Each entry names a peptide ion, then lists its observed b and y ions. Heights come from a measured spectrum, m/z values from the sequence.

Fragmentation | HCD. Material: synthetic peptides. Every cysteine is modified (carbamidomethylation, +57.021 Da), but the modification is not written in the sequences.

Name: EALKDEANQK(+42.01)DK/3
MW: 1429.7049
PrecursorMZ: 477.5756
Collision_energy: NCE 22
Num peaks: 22
147.113 130 y1
201.087 70 b2
216.626 20 y3^2
262.140 500 y2
280.656 200 y4^2
337.677 460 y5^2
373.196 140 y6^2
432.245 999 y3
436.211 70 b8^2
495.230 50 y8^2
557.293 40 b5
559.278 420 y9^2
560.304 879 y4
615.820 529 y10^2
651.338 130 y11^2
674.347 809 y5
686.336 50 b6
745.384 80 y6
757.373 60 b7
871.416 30 b8
989.453 20 y8
999.474 50 b9

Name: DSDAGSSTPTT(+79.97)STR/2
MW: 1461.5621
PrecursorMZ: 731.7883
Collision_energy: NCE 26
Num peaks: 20
175.119 30 y1
203.066 90 b2
276.167 50 y2
318.093 490 b3
363.199 90 y3
389.130 260 b4
446.152 210 b5
533.184 170 b6
544.213 20 y4
573.245 60 y11^2
620.216 70 b7
630.759 50 y12^2
721.263 110 b8
742.313 999 y6
843.361 420 y7
930.393 480 y8
1017.425 290 y9
1074.446 609 y10
1145.483 110 y11
1260.510 40 y12

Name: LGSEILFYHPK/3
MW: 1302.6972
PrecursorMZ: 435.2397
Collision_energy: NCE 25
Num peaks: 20
147.113 30 y1
171.113 210 b2
244.166 559 y2
258.145 60 b3
272.648 50 y4^2
346.182 260 y5^2
381.224 260 y3
387.187 619 b4
402.724 120 y6^2
459.266 80 y7^2
500.271 390 b5
523.787 40 y8^2
544.288 539 y4
567.303 110 y9^2
595.814 390 y10^2
613.356 60 b6
691.356 999 y5
804.440 440 y6
917.524 110 y7
1046.567 10 y8

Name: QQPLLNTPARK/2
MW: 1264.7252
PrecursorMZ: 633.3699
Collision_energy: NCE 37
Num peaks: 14
147.113 10 y1
257.124 150 b2
303.214 20 y2
354.177 20 b3
400.243 30 y7^2
456.785 20 y8^2
471.304 180 y4
505.311 100 y9^2
560.317 60 b10^2
572.352 120 y5
686.394 350 y6
799.478 320 y7
912.562 110 y8
1009.615 999 y9

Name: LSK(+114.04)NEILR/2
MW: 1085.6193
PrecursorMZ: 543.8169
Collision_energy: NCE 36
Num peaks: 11
175.119 370 y1
201.123 180 b2
288.203 240 y2
401.287 210 y3
443.261 40 b3
443.759 80 y6^2
487.275 130 y7^2
530.330 240 y4
644.373 999 y5
886.510 320 y6
973.543 629 y7

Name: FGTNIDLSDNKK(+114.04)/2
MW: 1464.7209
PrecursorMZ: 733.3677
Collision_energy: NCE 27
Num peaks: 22
205.097 70 b2
261.156 140 y1
306.145 70 b3
389.251 80 y2
420.188 150 b4
503.294 170 y3
533.272 180 b5
580.799 20 y9^2
603.293 20 b11^2
631.323 70 y10^2
648.299 100 b6
659.833 50 y11^2
705.353 539 y5
761.383 60 b7
818.437 290 y6
933.464 999 y7
963.442 20 b9
1046.548 200 y8
1160.591 130 y9
1205.580 30 b11
1261.638 30 y10
1318.660 20 y11

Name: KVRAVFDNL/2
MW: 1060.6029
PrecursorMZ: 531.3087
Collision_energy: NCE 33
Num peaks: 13
132.102 290 y1
246.145 190 y2
351.227 150 b6^2
384.272 60 b3
408.740 360 b7^2
455.309 70 b4
465.761 310 b8^2
554.377 280 b5
701.446 270 b6
816.473 999 b7
834.447 90 y7
930.516 450 b8
933.515 120 y8

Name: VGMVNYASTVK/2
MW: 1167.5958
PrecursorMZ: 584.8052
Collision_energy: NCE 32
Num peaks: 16
147.113 130 y1
157.097 180 b2
246.181 70 y2
288.138 480 b3
347.229 100 y3
387.206 40 b4
434.261 210 y4
441.240 20 y8^2
505.298 310 y5
506.760 30 y9^2
668.361 340 y6
735.349 20 b7
782.404 999 y7
881.473 559 y8
1012.513 130 y9
1069.535 460 y10

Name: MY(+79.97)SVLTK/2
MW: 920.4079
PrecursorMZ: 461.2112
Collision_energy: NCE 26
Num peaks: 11
147.113 400 y1
248.160 490 y2
361.245 260 y3
375.077 380 b2
460.313 70 y4
462.109 230 b3
547.345 629 y5
561.178 360 b4
674.262 110 b5
775.310 30 b6
790.375 999 y6

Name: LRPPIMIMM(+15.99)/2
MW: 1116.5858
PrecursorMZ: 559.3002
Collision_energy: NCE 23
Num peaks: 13
166.053 579 y1
270.192 360 b2
297.094 789 y2
354.715 30 b6^2
410.178 150 y3
411.257 200 b7^2
476.777 140 b8^2
541.218 90 y4
577.382 150 b5
708.423 330 b6
821.507 999 b7
848.408 559 y7
952.547 679 b8

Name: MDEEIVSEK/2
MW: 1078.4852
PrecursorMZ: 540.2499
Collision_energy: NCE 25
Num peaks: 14
147.113 50 y1
247.075 549 b2
276.155 40 y2
363.187 320 y3
376.117 120 b3
417.216 10 y7^2
462.256 270 y4
505.160 130 b4
575.340 260 y5
618.244 60 b5
704.383 280 y6
717.312 30 b6
833.425 729 y7
948.452 999 y8